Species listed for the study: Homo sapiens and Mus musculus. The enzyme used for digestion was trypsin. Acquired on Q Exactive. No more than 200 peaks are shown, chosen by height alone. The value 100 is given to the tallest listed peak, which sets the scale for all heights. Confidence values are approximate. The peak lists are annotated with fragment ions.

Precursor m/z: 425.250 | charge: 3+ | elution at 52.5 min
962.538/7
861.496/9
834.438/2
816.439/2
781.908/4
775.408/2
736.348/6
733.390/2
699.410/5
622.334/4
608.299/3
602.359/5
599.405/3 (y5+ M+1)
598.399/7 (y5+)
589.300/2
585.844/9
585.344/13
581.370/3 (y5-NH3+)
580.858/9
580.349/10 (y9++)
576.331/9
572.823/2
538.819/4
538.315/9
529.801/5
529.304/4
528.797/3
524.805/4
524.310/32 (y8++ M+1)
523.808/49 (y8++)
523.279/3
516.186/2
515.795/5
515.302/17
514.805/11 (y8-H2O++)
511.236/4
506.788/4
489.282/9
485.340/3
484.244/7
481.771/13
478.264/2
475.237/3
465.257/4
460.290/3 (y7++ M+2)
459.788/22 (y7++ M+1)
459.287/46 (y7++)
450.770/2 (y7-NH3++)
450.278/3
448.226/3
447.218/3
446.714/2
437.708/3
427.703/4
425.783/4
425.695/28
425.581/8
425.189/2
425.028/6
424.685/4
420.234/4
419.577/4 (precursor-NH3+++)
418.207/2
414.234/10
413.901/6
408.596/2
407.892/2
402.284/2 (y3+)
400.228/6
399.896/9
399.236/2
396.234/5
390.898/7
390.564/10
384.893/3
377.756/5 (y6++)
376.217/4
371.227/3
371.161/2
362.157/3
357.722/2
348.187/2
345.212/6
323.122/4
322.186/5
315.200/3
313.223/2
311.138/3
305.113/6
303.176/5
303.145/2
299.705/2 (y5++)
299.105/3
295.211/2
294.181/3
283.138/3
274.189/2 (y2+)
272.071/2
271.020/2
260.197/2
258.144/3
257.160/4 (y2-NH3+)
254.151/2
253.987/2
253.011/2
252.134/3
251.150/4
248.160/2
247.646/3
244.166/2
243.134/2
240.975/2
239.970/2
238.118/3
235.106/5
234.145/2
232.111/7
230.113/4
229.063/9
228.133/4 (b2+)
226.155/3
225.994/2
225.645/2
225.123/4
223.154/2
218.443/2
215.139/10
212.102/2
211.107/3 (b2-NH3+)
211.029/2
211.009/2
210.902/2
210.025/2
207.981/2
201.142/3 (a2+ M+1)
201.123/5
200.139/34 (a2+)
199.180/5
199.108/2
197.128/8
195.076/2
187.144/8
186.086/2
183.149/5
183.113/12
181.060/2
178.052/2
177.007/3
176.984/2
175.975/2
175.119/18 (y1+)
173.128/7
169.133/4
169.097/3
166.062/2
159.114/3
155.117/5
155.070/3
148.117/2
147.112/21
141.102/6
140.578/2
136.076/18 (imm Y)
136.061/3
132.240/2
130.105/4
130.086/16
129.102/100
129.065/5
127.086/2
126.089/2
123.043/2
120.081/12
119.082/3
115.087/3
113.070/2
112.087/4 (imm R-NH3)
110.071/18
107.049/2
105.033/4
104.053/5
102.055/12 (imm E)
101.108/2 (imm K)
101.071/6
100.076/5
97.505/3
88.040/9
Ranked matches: {"NLEYRPVKVR": "very strong, 99%"}
Mods: none | Formula: C57H96N18O15 | Backbone bonds with an ion: 8 of 9 | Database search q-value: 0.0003 | Precursor neutral mass: 1272.728 Da | Order not fixed by the main ion series: P6-V7